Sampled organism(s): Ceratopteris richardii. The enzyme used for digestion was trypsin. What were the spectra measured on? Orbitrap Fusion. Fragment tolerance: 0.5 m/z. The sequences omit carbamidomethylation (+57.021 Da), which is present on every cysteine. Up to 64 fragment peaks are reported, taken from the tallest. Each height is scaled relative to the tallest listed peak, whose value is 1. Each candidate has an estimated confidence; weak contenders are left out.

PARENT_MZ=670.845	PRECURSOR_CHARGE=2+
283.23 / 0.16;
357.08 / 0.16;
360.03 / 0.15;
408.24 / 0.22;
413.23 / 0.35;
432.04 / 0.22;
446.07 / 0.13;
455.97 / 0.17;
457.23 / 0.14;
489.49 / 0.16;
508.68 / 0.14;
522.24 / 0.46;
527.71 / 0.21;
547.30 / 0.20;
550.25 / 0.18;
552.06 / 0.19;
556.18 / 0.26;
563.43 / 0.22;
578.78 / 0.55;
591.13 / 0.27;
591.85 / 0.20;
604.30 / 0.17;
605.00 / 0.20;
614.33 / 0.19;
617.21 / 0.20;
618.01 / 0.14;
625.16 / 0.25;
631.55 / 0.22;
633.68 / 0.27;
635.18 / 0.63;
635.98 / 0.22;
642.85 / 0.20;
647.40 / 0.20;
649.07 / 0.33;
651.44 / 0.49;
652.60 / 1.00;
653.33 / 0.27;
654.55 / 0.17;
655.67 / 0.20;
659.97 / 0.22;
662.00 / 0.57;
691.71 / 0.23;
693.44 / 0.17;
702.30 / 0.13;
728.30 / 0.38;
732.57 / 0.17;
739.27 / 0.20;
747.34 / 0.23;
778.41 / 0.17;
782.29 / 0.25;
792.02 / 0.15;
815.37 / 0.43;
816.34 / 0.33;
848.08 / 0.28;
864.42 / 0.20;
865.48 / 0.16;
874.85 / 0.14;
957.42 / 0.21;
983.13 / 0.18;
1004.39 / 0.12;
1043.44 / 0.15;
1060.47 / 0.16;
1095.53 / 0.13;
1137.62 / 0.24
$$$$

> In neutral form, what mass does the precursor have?
1339.675 Da, where the mass equals 2 times (m/z − 1.00728).

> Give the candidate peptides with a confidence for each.
1) ALIDISHDTEAR 0.99

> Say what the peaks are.
408.24  y7 2+
413.23  b4
522.24  y9 2+
578.78  y10 2+
591.13  y5
635.18  y11 2+
662.00  parent-H2O 2+
728.30  y6
815.37  y7
1043.44  y9
1095.53  b10

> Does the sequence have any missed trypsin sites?
It has none.